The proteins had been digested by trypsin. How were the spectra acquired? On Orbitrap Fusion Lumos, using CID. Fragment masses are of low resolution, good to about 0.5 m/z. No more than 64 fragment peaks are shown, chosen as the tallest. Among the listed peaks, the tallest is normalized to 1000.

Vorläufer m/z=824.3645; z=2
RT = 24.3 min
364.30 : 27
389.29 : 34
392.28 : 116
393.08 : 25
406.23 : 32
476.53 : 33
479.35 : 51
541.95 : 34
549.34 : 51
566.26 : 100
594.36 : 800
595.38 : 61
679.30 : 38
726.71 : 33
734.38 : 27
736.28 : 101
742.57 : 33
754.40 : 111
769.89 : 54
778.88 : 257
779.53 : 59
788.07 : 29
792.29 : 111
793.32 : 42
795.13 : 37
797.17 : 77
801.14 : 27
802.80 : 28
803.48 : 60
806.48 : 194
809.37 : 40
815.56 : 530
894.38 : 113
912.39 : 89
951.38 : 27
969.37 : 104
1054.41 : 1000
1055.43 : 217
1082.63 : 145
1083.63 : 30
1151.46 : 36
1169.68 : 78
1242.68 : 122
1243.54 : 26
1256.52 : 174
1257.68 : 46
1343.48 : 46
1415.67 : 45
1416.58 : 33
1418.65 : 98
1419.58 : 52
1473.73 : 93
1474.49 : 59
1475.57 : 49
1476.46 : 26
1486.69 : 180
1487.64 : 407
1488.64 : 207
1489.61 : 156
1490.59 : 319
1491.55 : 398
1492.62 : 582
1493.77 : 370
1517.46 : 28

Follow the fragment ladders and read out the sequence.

Charge 2+ and m/z 824.3645 put the neutral mass of the precursor at 1646.714 Da.

From the C-terminus, the y series, with water plus one proton (19.018) as its origin:
y(n) 406.23: +387.21 = residues left unassigned
y(n) 566.26: +160.03 = C(+57.02)
y(n) 679.30: +113.04 = L/I
y(n) 894.38: +215.08 = a gap (could be N + T, or Q + S, in either order)
y(n) 1054.41: +160.03 = C(+57.02)
y(n) 1256.52: +202.11 = a gap (could be A + M, or D + S, or T + T, in either order)
How far from the last y ion to MH+? 391.20 = S with the terminal +304.21

b-ion series, N-terminus onward, starting at 1.007 (a proton):
b1 392.28: +391.27 = S with the terminal +304.21
b2 479.35: +87.07 = S
b3 594.36: +115.01 = D
b4 754.40: +160.04 = C(+57.02)
b6 912.39: +157.99 = a gap (could be A + S, or G + T, in either order)
b7 969.37: +56.98 = G
b8 1082.63: +113.26 = L/I
b9 1242.68: +160.05 = C(+57.02)
b11 1473.73: +231.05 = a gap (could be A + C(+57.02), in either order)
What is left from the last b ion to MH+ less water: 155.98 = R

Together the steps give (+304.21)-SSDC(+57.02)(157.99 Da)GLC(+57.02)(231.05 Da)R, with each open stretch written as its mass. Leu and Ile weigh the same, so both are written L.

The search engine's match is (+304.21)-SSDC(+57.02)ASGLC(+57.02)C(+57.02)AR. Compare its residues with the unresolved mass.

The gap of 157.99 is AS, calculated 158.069.
The gap of 231.05 is C(+57.02)A, calculated 231.068.
Peptide mass: 1646.714 Da (calculated).

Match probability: 0.99
Annotation: {"1054.41": "y9", "594.36": "b3", "815.56": "parent-H2O^2", "1055.43": "y9+i", "1256.52": "y11", "1082.63": "b8", "1242.68": "b9", "392.28": "b1", "894.38": "y8", "754.40": "b4", "969.37": "b7", "736.28": "y6 or b4-H2O", "566.26": "y4", "1473.73": "b11", "912.39": "b6", "595.38": "b3+i", "479.35": "b2", "1257.68": "y11+i", "679.30": "y5", "1151.46": "y10-H2O", "389.29": "y3-NH3", "406.23": "y3", "1083.63": "b8+i", "364.30": "a1", "951.38": "b7-H2O", "1243.54": "b9+i"}